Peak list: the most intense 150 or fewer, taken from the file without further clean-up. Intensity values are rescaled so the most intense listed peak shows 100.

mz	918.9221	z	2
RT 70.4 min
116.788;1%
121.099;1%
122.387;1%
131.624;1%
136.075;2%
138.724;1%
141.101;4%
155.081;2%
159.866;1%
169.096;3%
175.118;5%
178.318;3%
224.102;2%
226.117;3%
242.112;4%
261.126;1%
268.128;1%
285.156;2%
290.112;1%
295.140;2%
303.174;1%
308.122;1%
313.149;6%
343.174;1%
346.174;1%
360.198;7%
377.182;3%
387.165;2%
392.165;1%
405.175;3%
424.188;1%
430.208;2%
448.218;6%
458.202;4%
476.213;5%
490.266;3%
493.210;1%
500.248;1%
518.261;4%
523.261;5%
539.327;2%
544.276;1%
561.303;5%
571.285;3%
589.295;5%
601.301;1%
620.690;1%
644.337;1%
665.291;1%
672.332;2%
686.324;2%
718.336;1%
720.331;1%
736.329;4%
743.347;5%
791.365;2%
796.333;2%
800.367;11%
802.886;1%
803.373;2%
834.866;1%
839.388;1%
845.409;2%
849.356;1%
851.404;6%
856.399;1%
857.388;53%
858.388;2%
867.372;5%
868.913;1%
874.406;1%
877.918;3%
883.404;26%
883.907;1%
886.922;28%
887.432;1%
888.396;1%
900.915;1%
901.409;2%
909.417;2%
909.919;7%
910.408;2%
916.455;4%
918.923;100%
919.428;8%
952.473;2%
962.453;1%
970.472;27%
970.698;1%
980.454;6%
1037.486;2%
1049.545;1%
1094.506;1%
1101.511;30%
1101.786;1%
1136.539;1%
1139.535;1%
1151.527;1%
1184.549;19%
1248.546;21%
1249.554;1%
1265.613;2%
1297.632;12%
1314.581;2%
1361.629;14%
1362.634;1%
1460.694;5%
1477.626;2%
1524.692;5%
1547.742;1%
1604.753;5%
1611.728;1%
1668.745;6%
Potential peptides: {"APGSYLM[Oxidation]MLGGGYYGQR": 0.99}
Modified residues: oxidation on M7 | Elemental formula: C81H121N21O24S2 | Calculated monoisotopic mass: 1835.8335 Da | Precursor error: -2.1 ppm | Intensity explained: 90% | Bonds covered: 16 of 16 | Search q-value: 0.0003
Explained peaks: 136.075: Imm-Y, 141.101: a2, 155.081: PG internal, 169.096: b2, 175.118: y1, 224.102: PGS-H2O internal, 226.117: b3, 242.112: PGS internal, 261.126: LM[Oxidation] internal, 285.156: a4, 290.112: GSY-H2O internal, 295.140: b4-H2O, 303.174: y2, 308.122: GSY internal, 313.149: b4, 343.174: y3-NH3, 360.198: y3, 392.165: LM[Oxidation]M internal, 405.175: PGSY internal, 424.188: YLM[Oxidation] internal, 448.218: a5, 458.202: b5-H2O, 476.213: b5, 518.261: PGSYL internal, 523.261: y4, 561.303: a6, 571.285: b6-H2O, 589.295: b6, 665.291: PGSYLM[Oxidation] internal, 672.332: b7-CH4SO, 686.324: y5, 736.329: b7, 743.347: y6, 800.367: y7, 803.373: b8-CH4SO, 849.356: b8-H2O, 851.404: y16-CH4SO²⁺, 857.388: y8, 858.388: y8 iso1, 867.372: b8, 874.406: y16-H2O²⁺, 883.404: y16²⁺, 883.907: y16²⁺ iso1, 886.922: prec-CH4SO²⁺, 887.432: prec-CH4SO²⁺ iso1, 909.919: prec-H2O²⁺, 910.408: prec-NH3²⁺, 916.455: b9-CH4SO, 918.923: prec²⁺, 919.428: prec²⁺ iso1, 962.453: b9-H2O, 970.472: y9, 980.454: b9, 1037.486: b10, 1094.506: b11, 1101.511: y10, 1151.527: b12, 1184.549: y11-CH4SO, 1248.546: y11, 1249.554: y11 iso1, 1297.632: y12-CH4SO, 1314.581: b13, 1361.629: y12, 1362.634: y12 iso1, 1460.694: y13-CH4SO, 1524.692: y13, 1604.753: y15-CH4SO, 1611.728: y14, 1668.745: y15

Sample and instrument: Organisms in this study: Yarrowia lipolytica and Rhodotorula toruloides. The sample: strain: IFO0880; material: cells; method: label-free data-dependent acquisition, Orbitrap Fusion Lumos. The protein sample was treated with trypsin for digestion. Fragmentation was carried out by HCD.